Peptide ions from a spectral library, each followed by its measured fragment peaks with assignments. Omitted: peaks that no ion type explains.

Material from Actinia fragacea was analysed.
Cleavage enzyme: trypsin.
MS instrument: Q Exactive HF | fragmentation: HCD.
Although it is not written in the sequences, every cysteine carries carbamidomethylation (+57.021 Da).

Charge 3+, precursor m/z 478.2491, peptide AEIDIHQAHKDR
101.0715	25	imm. Q
102.0555	88	imm. E
110.0717	100	imm. H
173.0924	90	a2
175.1193	73	y1
201.0874	56	b2
290.1463	15	y2
446.2313	54	y7 2+
494.2620	18	y8-NH3 2+
502.7715	19	y8 2+
551.7733	15	y9-NH3 2+
560.2854	58	y9 2+
616.8260	25	y10 2+
626.3352	38	y5
754.3938	49	y6
Probability correct: 0.99

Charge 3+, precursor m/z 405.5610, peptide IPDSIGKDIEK
102.0555	15	imm. E
129.1025	69	y1-H2O
130.0865	45	y1-NH3
147.1130	62	y1
173.1288	14	internal-SI-CO
185.0923	39	internal-PD-CO
186.1240	13	internal-GK
201.1235	10	internal-SI
213.0872	53	internal-PD
258.1451	27	y2-H2O
276.1557	20	y2
282.1088	11	internal-PDS-H2O
300.1191	40	internal-PDS
367.8647	34	y10 3+
385.2078	11	a4
389.2392	20	y3
395.1922	10	b4-H2O
413.2034	7	b4
414.2358	10	internal-IGKD
445.2524	13	y8 2+
502.7666	24	y9 2+
504.2670	23	y4
542.2878	17	y10-H2O 2+
551.2942	100	y10 2+
614.3506	7	y5-H2O
632.3605	8	y5
689.3820	70	y6
798.4414	8	a8
802.4721	17	y7
826.4380	18	b8
889.4979	46	y8
1004.5250	42	y9
Probability correct: 0.99